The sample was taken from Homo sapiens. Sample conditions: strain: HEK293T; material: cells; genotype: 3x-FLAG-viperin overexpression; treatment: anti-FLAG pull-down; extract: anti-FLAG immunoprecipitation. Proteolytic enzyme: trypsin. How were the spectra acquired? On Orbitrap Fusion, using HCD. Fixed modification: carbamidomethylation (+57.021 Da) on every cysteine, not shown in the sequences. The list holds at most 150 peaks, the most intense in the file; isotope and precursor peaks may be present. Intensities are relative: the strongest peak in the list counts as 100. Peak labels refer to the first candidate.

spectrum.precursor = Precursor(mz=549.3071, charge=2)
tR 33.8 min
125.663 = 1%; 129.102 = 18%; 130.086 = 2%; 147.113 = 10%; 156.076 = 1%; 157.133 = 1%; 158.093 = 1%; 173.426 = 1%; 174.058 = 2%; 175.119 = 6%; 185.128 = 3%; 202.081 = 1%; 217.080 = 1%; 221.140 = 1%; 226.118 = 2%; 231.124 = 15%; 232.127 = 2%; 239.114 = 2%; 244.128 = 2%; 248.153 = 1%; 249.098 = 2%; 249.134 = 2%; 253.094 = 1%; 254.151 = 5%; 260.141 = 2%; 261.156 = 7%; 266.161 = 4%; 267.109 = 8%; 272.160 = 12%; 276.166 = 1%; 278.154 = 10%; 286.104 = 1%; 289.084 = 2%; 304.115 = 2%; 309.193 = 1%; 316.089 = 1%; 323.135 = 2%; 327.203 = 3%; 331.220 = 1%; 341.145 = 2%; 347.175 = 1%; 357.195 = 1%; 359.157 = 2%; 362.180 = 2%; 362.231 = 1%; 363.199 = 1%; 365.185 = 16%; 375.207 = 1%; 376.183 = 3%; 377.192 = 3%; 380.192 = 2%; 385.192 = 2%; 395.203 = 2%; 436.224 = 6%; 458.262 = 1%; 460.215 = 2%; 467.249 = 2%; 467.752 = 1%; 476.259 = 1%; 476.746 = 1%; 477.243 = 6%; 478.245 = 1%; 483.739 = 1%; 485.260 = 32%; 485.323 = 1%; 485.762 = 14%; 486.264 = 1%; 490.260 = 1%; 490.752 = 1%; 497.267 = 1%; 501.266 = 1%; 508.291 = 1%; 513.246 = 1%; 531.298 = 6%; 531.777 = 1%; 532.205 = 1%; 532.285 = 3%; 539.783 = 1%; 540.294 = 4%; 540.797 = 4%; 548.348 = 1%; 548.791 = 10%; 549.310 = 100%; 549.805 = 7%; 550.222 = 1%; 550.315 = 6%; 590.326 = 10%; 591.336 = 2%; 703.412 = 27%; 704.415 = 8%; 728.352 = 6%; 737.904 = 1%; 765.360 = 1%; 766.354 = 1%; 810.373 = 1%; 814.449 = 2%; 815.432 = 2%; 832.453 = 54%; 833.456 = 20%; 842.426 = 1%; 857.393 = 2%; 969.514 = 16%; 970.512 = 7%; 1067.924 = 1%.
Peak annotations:
158.09  y1-NH3
175.12  y1
202.08  internal-NS
239.11  internal-HE-CO
248.15  b2-H2O
249.10  internal-HE-H2O
249.13  b2-NH3
266.16  b2
267.11  internal-HE
276.17  y2
362.18  internal-HEL-H2O
363.20  y3
377.19  b3-H2O
380.19  internal-HEL
395.20  b3
460.22  y4-NH3
476.26  y8-H2O^2
476.75  y8-NH3^2
477.24  y4
478.25  y4 isotope
485.26  y8^2
485.76  y8^2 isotope
486.26  y8^2 2nd isotope
508.29  b4
549.31  parent^2
590.33  y5
703.41  y6
704.42  y6 isotope
814.45  y7-H2O
815.43  y7-NH3
832.45  y7
833.46  y7 isotope
969.51  y8
970.51  y8 isotope
Suggested sequence: KHELLNSTR
Confidence in the match: confident
Modifications: none; Precursor mass error: +0.7 ppm; Matched intensity: 61%; Cleavages seen: 8 of 8; Organism: Homo sapiens